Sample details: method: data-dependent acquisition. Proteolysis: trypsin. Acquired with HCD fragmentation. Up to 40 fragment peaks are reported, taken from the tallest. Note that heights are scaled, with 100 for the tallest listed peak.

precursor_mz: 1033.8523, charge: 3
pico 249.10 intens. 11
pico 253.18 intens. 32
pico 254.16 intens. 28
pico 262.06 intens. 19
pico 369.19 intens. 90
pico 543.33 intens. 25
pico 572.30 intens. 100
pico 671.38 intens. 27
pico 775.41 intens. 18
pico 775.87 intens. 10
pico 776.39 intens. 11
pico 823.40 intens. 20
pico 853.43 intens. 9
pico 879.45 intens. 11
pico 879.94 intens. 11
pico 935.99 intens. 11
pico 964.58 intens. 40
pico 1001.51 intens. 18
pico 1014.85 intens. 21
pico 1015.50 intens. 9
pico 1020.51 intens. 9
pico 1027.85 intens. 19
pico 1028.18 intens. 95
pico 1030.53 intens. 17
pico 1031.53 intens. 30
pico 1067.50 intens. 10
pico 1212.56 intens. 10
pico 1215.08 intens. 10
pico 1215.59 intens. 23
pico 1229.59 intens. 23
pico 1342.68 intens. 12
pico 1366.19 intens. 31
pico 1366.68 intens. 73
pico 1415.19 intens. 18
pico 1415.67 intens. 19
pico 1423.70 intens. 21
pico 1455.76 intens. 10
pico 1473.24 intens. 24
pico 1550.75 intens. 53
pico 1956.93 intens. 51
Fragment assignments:
543.33  y5
671.38  y6 +Q
1001.51  y9 +NSE
1229.59  y11 +NN
1342.68  y12 +L
1455.76  y13 +I
1956.93  y18
1366.19  y25++
1423.70  y26++ +D
254.16  b2 +RP
369.19  b3 +D
572.30  b10++
879.45  b16++
935.99  b17++ +L
1215.08  b22++
1212.56  y11-NH3
1415.19  y26-NH3++
1027.85  precursor-H2O+++
1028.18  precursor-NH3+++
1215.59  b22++ M+1
Interpretation: RPDGSVIRFDGNAC[Carbamidomethyl]VILNNNSEQPIGTR (confidence 0.45); or RPDGSVIRFDGNAC[Carbamidomethyl]VLLNNNSEQPIGTR (confidence 0.45)
Precursor neutral mass: 3098.535 Da